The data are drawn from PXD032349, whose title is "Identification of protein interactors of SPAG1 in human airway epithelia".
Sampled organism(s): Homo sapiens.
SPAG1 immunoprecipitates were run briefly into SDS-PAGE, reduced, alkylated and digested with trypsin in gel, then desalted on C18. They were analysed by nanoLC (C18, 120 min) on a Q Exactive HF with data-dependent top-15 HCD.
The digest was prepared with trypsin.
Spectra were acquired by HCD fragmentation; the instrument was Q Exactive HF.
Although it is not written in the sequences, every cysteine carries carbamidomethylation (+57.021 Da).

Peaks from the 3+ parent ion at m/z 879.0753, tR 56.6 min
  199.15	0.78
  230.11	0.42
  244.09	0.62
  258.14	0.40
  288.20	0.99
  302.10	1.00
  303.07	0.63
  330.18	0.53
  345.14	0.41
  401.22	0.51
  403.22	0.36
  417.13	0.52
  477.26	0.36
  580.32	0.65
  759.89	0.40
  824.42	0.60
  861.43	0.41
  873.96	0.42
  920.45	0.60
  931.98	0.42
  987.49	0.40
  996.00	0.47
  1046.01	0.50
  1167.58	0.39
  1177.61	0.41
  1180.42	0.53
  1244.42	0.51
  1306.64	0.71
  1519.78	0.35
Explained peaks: b3 = 302.10, y12 = 1306.64, y5 = 580.32, int. DQ = 244.09, y9 = 920.45, y15 2+ = 824.42, b4 = 417.13, y19 2+ = 1046.01, int. QT = 230.11, y16 2+ = 873.96, y11 = 1177.61, y14 2+ = 759.89, y2-NH3 = 258.14, y21 2+ = 1167.58
Peptide call: DGEDQTQDVELVETRPAGDGTFQK
Conf.: probable
Calculated monoisotopic mass: 2634.2045 Da
Error: -0.2 ppm
Intensity explained: 50%
Backbone bonds with an ion: 10 of 23
Organism: Homo sapiens
Neutral mass: 2634.204 Da
Residues the ladder does not order: D1-E3, T6-D8, L11-V12, T14-R15, P16-D19, G20-K24